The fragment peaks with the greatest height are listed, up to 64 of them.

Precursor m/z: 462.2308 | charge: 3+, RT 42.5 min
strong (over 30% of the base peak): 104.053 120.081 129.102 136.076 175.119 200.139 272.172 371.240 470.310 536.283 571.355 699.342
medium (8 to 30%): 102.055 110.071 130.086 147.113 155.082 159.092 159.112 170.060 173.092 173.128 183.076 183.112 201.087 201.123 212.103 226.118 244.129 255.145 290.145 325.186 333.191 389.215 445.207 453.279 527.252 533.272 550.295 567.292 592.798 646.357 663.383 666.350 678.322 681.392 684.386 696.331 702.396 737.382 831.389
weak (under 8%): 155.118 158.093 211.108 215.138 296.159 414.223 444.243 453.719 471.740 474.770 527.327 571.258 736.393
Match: EALEDKYFVDR [99%]
Molecular formula: C62H93N15O21
Explained intensity: 29%
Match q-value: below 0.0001
Protein match: Citrate synthase (V1I91_00710, A0ABU7INM9)
Protein positions: 347-357
Order taken from the database: E1-A2, L3-E4
Identified fragments: 175.119 -> y1 +R, 290.145 -> y2 +D, 389.215 -> y3 +V, 536.283 -> y4 +F, 699.342 -> y5 +Y, 414.223 -> y6^2 +K, 471.740 -> y7^2 +D, 592.798 -> y9^2 +LE, 201.087 -> b2 +EA, 158.093 -> y1-NH3, 527.252 -> y8-H2O^2, 183.076 -> b2-H2O, 296.159 -> b3-H2O, 831.389 -> b7-H2O, 102.055 -> a1, 173.092 -> a2, 120.081 -> imm F, 136.076 -> imm Y

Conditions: The sample was prepared from Maribacter sp. MAR_2009_72. Conditions of this sample: strain: MAR_2009_72 (DSM 29384); material: cells; medium: HaHa_100V with 0.3 g/L casamino acids; treatment: galactose; dose: 2 g/L; time: harvest at OD600 0.25. The protein sample was treated with trypsin for digestion. Instrument: Q Exactive HF, HCD.